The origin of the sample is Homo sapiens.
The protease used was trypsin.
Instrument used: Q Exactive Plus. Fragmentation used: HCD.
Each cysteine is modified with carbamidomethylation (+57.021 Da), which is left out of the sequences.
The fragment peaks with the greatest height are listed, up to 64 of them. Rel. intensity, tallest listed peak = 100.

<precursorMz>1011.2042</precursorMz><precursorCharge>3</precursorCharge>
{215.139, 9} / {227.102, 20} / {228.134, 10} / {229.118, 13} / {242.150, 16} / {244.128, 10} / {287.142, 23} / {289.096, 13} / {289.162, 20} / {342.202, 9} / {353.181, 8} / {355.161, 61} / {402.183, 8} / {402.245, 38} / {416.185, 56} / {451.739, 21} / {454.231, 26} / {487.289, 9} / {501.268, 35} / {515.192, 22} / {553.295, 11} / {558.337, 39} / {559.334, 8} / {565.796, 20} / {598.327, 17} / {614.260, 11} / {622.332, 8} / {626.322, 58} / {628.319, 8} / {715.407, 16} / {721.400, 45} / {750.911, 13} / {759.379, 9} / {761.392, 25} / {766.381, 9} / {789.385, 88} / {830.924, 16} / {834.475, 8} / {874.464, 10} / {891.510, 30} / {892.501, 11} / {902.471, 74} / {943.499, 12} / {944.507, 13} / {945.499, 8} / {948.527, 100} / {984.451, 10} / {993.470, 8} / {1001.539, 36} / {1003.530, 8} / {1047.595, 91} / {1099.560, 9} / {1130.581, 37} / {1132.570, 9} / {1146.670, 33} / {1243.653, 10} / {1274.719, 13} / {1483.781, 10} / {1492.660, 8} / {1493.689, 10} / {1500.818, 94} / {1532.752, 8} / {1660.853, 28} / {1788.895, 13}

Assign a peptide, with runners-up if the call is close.
(+26)-LM(ox)EPIYLVEIQCPEQVVGGIYGVLNR
Estimated probability: 85%

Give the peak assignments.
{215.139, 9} unknown / {227.102, 20} int(EP) / {228.134, 10} int(QV) / {229.118, 13} int(VE) / {242.150, 16} int(IQ) / {244.128, 10} unknown / {287.142, 23} b(2) / {289.096, 13} int(QC) / {289.162, 20} y(2) / {342.202, 9} int(LVE) / {353.181, 8} unknown / {355.161, 61} int(PEQ) / {402.183, 8} int(IQC) / {402.245, 38} y(3) / {416.185, 56} b(3) / {451.739, 21} unknown / {454.231, 26} int(PEQV) / {487.289, 9} int(PIYL) / {501.268, 35} unknown / {515.192, 22} int(QCPE) / {553.295, 11} int(PEQVV) / {558.337, 39} y(5) / {559.334, 8} unknown / {565.796, 20} unknown / {598.327, 17} a(5) / {614.260, 11} unknown / {622.332, 8} unknown / {626.322, 58} b(5) / {628.319, 8} unknown / {715.407, 16} int(PIYLVE) / {721.400, 45} y(6) / {750.911, 13} y(14)^2+ / {759.379, 9} unknown / {761.392, 25} a(6) / {766.381, 9} unknown / {789.385, 88} b(6) / {830.924, 16} y(15)^2+ / {834.475, 8} unknown / {874.464, 10} unknown / {891.510, 30} y(8) / {892.501, 11} unknown / {902.471, 74} b(7) / {943.499, 12} unknown / {944.507, 13} unknown / {945.499, 8} unknown / {948.527, 100} y(9) / {984.451, 10} unknown / {993.470, 8} unknown / {1001.539, 36} b(8) / {1003.530, 8} unknown / {1047.595, 91} y(10) / {1099.560, 9} unknown / {1130.581, 37} b(9) / {1132.570, 9} unknown / {1146.670, 33} y(11) / {1243.653, 10} b(10) / {1274.719, 13} y(12) / {1483.781, 10} y(14)-NH3 / {1492.660, 8} unknown / {1493.689, 10} unknown / {1500.818, 94} y(14) / {1532.752, 8} unknown / {1660.853, 28} y(15) / {1788.895, 13} y(16)

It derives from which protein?
Elongation factor 2 (EEF2, P13639), residues 740 to 765.